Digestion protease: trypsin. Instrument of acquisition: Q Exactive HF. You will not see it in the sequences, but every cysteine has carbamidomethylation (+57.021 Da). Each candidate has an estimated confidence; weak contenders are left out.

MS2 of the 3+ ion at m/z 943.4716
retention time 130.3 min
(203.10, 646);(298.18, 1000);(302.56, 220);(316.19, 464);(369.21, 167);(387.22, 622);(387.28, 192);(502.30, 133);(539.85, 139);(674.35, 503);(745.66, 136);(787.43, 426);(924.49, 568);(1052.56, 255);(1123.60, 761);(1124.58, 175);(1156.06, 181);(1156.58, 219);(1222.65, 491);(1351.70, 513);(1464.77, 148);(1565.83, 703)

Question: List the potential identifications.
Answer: TTIAMGEESTEITLEVAQHLGDDLVR
How sure: 99%

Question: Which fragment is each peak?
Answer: 387.28 y3; 502.30 y4; 674.35 y6; 787.43 y7; 924.49 y8; 1052.56 y9; 1123.60 y10; 1222.65 y11; 1351.70 y12; 1464.77 y13; 1565.83 y14; 1156.06 y21 2+; 203.10 b2; 316.19 b3; 387.22 b4; 298.18 b3-H2O; 369.21 b4-H2O

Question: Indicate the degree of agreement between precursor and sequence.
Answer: The theoretical m/z is 943.4709, which gives an error of +0.7 ppm.

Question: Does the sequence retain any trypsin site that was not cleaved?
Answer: Missed sites: 0.

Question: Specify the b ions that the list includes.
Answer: b2, b3 and b4.

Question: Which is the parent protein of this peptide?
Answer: F0F1 ATP synthase subunit beta (atpD, A0ACD4B2A3, Microbacterium maritypicum), residues 44 to 69.